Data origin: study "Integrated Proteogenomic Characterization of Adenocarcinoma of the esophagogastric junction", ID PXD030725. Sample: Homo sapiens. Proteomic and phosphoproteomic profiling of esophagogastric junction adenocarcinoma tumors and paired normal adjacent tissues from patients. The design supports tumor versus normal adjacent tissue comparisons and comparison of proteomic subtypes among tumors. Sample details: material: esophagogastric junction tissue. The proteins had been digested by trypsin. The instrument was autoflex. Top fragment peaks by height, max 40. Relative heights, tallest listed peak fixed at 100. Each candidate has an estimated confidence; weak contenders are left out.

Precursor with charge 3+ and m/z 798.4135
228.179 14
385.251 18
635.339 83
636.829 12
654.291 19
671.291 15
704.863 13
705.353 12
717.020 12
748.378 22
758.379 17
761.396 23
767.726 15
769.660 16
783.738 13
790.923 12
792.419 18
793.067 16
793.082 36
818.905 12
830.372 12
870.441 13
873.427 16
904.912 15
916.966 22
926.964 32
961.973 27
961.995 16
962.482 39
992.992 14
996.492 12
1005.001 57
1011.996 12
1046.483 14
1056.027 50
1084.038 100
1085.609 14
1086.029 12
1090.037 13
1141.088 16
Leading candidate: LLGTSADVDIHHLASLDPEVYK 0.90
Elemental formula: C107H169N27O35 | Calculated mass: 2392.2274 Da | Bond coverage: 7 of 21 | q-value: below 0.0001 | Protein match: Ubiquitin-protein ligase E3C (UBE3C, Q15386) | Neutral mass: 2392.219 Da | Residues the ladder does not order: G3-T4, S5-V8, H11-D17, P18-E19, V20-K22
Annotation:
  1084.04 y20++
  635.34 y5
  1005.00 y18++
  761.40 y13++
  916.97 y16-H2O++
  792.42 precursor-H2O+++
  385.25 b4
  992.99 b19++
  704.86 y12++
  818.91 y14++
  996.49 y18-NH3++